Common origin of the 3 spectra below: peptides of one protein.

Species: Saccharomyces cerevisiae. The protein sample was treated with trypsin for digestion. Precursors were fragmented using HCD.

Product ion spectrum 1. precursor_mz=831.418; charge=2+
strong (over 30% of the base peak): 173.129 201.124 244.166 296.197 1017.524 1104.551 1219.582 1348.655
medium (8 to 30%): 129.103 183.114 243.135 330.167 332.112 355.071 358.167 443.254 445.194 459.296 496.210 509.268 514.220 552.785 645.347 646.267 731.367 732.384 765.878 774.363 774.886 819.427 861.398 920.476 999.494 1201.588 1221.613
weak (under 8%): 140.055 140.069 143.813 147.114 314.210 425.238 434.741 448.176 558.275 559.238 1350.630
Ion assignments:
m/z 147.11: y1 +K
m/z 244.17: y2 +P
m/z 459.30: y4 +SK
m/z 645.35: y6 +AD
m/z 732.38: y7 +S
m/z 819.43: y8 +S
m/z 920.48: y9 +T
m/z 1017.52: y10 +P
m/z 509.27: y10 2+
m/z 1104.55: y11 +S
m/z 552.79: y11 2+
m/z 1219.58: y12 +D
m/z 1348.66: y13 +E
m/z 731.37: y14 2+ +I
m/z 774.89: y15 2+ +S
m/z 201.12: b2 +LS
m/z 314.21: b3 +I
m/z 443.25: b4 +E
m/z 558.28: b5 +D
m/z 129.10: y1-H2O
m/z 1201.59: y12-H2O
m/z 765.88: y15-H2O 2+
m/z 183.11: b2-H2O
m/z 296.20: b3-H2O
m/z 425.24: b4-H2O
m/z 173.13: a2
m/z 243.14: int. IE
m/z 330.17: int. SIE
m/z 332.11: int. EDS
m/z 445.19: int. SIED
m/z 559.24: int. PTSSAD
Proposed peptides:
- LSIEDSPTSSADSKPK (confidence 0.99)

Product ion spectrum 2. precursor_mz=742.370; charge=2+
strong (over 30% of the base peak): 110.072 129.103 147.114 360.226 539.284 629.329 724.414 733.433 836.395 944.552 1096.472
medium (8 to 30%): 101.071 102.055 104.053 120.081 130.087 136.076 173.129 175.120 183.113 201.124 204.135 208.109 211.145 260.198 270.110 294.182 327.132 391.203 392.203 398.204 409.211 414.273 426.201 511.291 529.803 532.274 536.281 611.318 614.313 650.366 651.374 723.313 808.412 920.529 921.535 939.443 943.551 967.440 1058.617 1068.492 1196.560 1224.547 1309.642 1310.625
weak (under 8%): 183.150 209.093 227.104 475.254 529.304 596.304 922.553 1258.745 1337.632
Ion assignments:
m/z 147.11: y1 +K
m/z 260.20: y2 +L
m/z 723.31: b5
m/z 836.40: b6 +L
m/z 967.44: b7 +M
m/z 1096.47: b8 +E
m/z 1224.55: b9 +Q
m/z 1337.63: b10 +L
m/z 129.10: y1-H2O
m/z 130.09: y1-NH3
m/z 939.44: a7
m/z 1068.49: a8
m/z 101.07: Imm-Q
m/z 102.06: Imm-E
m/z 104.05: Imm-M
m/z 136.08: Imm-Y
Proposed peptides:
- (-17.03)-QREYYLMEQLK (confidence 0.99)

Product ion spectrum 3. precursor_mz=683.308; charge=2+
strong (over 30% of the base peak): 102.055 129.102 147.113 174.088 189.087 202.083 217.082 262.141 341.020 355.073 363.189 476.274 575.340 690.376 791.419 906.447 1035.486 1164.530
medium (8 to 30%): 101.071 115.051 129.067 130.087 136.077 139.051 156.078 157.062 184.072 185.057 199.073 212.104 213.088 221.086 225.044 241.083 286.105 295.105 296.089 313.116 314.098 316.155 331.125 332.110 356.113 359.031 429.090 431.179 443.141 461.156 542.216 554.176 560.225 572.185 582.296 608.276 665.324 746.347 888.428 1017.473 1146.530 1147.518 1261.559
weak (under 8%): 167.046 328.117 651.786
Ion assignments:
m/z 147.11: y1 +K
m/z 262.14: y2 +D
m/z 363.19: y3 +T
m/z 476.27: y4 +I
m/z 575.34: y5 +V
m/z 690.38: y6 +D
m/z 791.42: y7 +T
m/z 906.45: y8 +D
m/z 1035.49: y9 +E
m/z 1164.53: y10 +E
m/z 202.08: b2 +NS
m/z 331.13: b3 +E
m/z 129.10: y1-H2O
m/z 130.09: y1-NH3
m/z 888.43: y8-H2O
m/z 1017.47: y9-H2O
m/z 1146.53: y10-H2O
m/z 184.07: b2-H2O
m/z 185.06: b2-NH3
m/z 313.12: b3-H2O
m/z 314.10: b3-NH3
m/z 443.14: b4-NH3
m/z 174.09: a2
m/z 189.09: int. SE-CO
m/z 199.07: int. SE-H2O
m/z 217.08: int. SE
m/z 332.11: int. DTD
m/z 431.18: int. DTDV
m/z 461.16: int. SEED
m/z 102.06: Imm-E
Proposed peptides:
- NSEEDTDVITDK (confidence 0.99)

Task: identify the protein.
Lon protease homolog, mitochondrial (PIM1, P36775).

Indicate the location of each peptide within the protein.
NSEEDTDVITDK (229-240), QREYYLMEQLK (501-511), LSIEDSPTSSADSKPK (841-856).

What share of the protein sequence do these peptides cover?
Sequence coverage: 39/1133 residues, 3%.